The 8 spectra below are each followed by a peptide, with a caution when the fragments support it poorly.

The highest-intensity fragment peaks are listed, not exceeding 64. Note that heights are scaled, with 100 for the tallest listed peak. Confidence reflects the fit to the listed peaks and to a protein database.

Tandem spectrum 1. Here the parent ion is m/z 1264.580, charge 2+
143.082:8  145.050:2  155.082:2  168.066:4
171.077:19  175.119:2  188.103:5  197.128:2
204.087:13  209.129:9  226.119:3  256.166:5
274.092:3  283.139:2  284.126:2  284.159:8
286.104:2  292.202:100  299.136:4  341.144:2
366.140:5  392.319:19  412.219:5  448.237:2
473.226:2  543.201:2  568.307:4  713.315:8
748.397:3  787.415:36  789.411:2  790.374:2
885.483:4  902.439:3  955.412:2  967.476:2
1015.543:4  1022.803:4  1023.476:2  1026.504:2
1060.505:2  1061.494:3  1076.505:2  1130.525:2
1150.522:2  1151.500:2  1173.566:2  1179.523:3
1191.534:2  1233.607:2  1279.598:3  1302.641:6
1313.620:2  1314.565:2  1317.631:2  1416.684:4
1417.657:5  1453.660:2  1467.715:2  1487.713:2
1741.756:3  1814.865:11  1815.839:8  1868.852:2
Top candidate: LGPQDSDPTEANLESADPELC(+57.02)IR via the M+1 peak, tentative / LGPQDSDPTEAN(+0.98)LESADPELC(+57.02)IR, doubtful / LGPQ(+0.98)DSDPTEANLESADPELC(+57.02)IR, doubtful
Precursor neutral mass: 2527.145 Da (M+1 peak)
Annotation (top candidate): {"y(1)": 175.12, "internal GPQ": 283.14, "internal ADP": 284.13, "internal PQD": 341.14, "y(3)": 448.24, "b(7)": 713.32, "y(6)": 787.42, "y(7)": 902.44, "y(9)": 1060.51, "y(20)^2": 1130.53, "y(11)": 1302.64, "y(12)": 1416.68, "y(13)": 1487.71, "y(16)": 1814.87}

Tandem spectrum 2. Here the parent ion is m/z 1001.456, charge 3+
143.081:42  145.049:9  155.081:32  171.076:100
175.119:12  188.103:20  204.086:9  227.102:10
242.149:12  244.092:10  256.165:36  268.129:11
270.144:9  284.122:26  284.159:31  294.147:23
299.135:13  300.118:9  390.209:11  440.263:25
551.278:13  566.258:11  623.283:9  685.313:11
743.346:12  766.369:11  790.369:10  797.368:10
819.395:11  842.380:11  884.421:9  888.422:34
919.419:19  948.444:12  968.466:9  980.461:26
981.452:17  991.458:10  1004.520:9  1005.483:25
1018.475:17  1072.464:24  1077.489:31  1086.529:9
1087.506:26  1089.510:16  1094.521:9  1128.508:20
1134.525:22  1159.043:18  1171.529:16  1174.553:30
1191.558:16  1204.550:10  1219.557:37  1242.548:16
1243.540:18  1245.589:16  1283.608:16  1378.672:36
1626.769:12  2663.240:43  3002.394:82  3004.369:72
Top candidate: GPEGPQGP(+15.99)P(+15.99)GHQGPP(+15.99)GP(+15.99)DEC(+57.02)EILDIIM(+15.99)K, doubtful / GPEGPQGP(+15.99)P(+15.99)GHQGP(+15.99)P(+15.99)GPDEC(+57.02)EILDIIM(+15.99)K, doubtful
Same sequence; the site is what is uncertain.
Precursor neutral mass: 3001.346 Da
Annotation (top candidate): {"b(2)": 155.08, "b(3)": 284.12, "y(2)": 294.15, "y(3)-NH3": 390.21, "b(6)": 566.26, "b(7)": 623.28, "y(17)^2": 980.46, "y(19)^2": 1077.49, "b(12)": 1171.53}

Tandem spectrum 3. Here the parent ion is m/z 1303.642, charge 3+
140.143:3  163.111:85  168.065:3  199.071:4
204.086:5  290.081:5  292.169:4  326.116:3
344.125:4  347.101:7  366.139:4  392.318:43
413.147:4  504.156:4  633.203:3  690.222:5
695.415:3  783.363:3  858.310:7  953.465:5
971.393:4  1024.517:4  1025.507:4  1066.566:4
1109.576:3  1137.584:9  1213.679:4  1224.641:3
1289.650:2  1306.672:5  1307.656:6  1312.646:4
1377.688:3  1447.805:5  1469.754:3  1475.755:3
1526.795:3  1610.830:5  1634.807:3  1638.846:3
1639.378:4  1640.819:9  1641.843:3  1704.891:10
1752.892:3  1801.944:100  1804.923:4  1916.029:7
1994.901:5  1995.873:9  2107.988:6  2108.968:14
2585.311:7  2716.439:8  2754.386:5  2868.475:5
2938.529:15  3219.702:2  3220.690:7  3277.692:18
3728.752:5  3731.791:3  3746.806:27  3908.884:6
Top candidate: AVMNSRQGIEYILSNQGYVRQLSQALDTS(+79.97)NVM(+15.99)VK, doubtful / AVMNSRQGIEYILSNQGYVRQLSQALDT(+79.97)SNVM(+15.99)VK, doubtful
Same sequence; the site is what is uncertain.
Precursor neutral mass: 3907.904 Da
Annotation (top candidate): {"y(8)-H2O": 971.39, "y(17)^2": 1024.52, "b(13)": 1475.76, "b(16)": 1804.92, "precursor": 3908.88}

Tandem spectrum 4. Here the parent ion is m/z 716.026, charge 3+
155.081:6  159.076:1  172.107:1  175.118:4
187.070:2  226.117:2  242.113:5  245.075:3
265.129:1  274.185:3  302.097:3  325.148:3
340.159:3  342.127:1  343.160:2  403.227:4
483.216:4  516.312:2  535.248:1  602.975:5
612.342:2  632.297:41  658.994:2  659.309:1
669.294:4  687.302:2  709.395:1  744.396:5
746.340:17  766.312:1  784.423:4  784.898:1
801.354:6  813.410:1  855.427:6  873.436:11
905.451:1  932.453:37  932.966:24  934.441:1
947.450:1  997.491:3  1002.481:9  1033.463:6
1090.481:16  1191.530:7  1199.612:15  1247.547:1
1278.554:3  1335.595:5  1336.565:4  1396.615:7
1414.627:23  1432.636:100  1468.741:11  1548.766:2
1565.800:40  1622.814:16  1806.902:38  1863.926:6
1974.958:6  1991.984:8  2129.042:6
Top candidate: GPQGPSGPP(+15.99)GVP(+15.99)GSP(+15.99)GSSRPGLR, doubtful / GPQGPSGPP(+15.99)GVPGSP(+15.99)GSSRP(+15.99)GLR, doubtful / GPQGPSGPP(+15.99)GVP(+15.99)GSPGSSRP(+15.99)GLR, doubtful
Same sequence; the site is what is uncertain.
Precursor neutral mass: 2145.056 Da
Annotation (top candidate): {"b(2)": 155.08, "y(1)": 175.12, "internal GPS": 242.11, "b(3)-H2O": 265.13, "internal GPP(+15.99)G": 325.15, "b(4)": 340.16, "y(18)^2": 855.43, "y(20)^2": 932.45, "b(11)": 947.45, "y(12)": 1199.61, "y(15)": 1468.74, "y(16)-NH3": 1548.77, "y(16)": 1565.80, "y(17)": 1622.81, "y(19)": 1806.90, "y(20)": 1863.93, "y(21)-NH3": 1974.96, "y(21)": 1991.98}

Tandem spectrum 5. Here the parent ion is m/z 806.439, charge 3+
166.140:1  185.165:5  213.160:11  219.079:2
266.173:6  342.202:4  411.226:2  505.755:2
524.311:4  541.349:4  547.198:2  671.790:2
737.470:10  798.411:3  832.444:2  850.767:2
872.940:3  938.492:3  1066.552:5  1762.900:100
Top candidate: VLELSIPASAEQIQ(+0.98)HLAGAIAER, doubtful
Precursor neutral mass: 2416.295 Da
Annotation: {"a(2)": 185.17, "b(2)": 213.16, "b(3)": 342.20, "b(5)-H2O": 524.31, "y(17)-H2O^2": 872.94, "y(18)^2": 938.49, "y(10)": 1066.55, "y(17)": 1762.90}

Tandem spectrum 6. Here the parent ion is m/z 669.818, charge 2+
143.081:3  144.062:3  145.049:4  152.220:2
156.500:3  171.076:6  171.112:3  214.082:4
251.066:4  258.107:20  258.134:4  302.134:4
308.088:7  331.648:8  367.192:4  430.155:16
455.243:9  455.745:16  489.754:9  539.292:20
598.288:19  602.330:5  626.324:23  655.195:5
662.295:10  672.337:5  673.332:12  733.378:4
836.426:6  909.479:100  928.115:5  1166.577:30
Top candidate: GDP(+15.99)GSP(+15.99)GISPP(+15.99)GPR, doubtful
Precursor neutral mass: 1337.621 Da
Annotation: {"internal P(+15.99)G-CO": 143.08, "internal P(+15.99)G": 171.08, "internal GI": 171.11, "a(3)": 258.11, "b(5)": 430.16, "y(9)^2": 455.24, "y(10)-H2O^2": 489.75, "y(5)": 539.29, "y(6)": 626.32, "y(9)": 909.48, "y(12)": 1166.58}

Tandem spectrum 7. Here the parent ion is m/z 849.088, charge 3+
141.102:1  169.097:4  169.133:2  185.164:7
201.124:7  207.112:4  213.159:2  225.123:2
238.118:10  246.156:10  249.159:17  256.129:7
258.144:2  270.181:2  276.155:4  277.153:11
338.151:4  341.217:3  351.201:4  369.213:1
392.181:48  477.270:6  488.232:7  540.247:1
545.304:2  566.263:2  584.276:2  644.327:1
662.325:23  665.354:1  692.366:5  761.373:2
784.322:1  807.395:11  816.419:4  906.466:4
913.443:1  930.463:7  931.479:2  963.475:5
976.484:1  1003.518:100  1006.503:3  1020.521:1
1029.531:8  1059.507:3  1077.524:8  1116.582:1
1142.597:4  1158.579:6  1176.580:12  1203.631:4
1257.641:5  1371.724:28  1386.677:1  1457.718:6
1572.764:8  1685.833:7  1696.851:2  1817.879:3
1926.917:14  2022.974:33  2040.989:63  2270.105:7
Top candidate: unknown
Precursor neutral mass: 2544.242 Da

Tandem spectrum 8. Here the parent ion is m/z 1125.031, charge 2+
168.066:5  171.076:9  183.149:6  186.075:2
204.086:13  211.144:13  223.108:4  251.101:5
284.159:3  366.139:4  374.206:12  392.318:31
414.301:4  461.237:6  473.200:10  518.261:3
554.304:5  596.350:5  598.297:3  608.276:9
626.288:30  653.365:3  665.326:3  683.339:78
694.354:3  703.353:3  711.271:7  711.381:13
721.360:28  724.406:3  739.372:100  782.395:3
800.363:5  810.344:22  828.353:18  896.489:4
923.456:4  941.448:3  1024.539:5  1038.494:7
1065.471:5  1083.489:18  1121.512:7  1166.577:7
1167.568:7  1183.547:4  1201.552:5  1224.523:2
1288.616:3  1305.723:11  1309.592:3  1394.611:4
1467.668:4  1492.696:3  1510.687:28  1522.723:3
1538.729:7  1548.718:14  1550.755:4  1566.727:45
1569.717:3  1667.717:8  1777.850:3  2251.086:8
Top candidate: HSQTTAIPSC(+57.02)PEGTVPLYSGF, fairly confident
Share of listed intensity explained: 66% | Organism: Homo sapiens | Precursor neutral mass: 2248.047 Da
Annotation: {"internal IP-CO": 183.15, "internal IP": 211.14, "y(2)": 223.11, "internal YS": 251.10, "internal PLY": 374.21, "internal PLYS": 461.24, "y(4)": 473.20, "internal PLYSG": 518.26, "a(6)": 598.30, "b(6)-H2O": 608.28, "b(6)": 626.29, "y(6)-H2O": 665.33, "y(6)": 683.34, "a(7)": 711.38, "b(7)-H2O": 721.36, "b(7)": 739.37, "b(9)": 923.46, "b(10)-H2O": 1065.47, "b(10)": 1083.49, "y(11)": 1166.58, "b(12)": 1309.59, "b(14)": 1467.67, "y(14)": 1510.69, "a(15)": 1538.73, "b(15)-H2O": 1548.72, "b(15)": 1566.73, "y(17)-H2O": 1777.85}

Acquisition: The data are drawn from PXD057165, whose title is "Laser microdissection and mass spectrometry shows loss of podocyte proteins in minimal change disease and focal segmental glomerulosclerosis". Biological source: Homo sapiens. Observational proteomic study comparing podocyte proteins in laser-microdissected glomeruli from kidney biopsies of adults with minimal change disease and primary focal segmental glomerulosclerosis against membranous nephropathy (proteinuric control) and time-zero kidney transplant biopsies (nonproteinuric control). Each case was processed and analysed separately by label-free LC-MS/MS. The peptides come from proteins digested with trypsin. For these measurements the instrument was Q Exactive.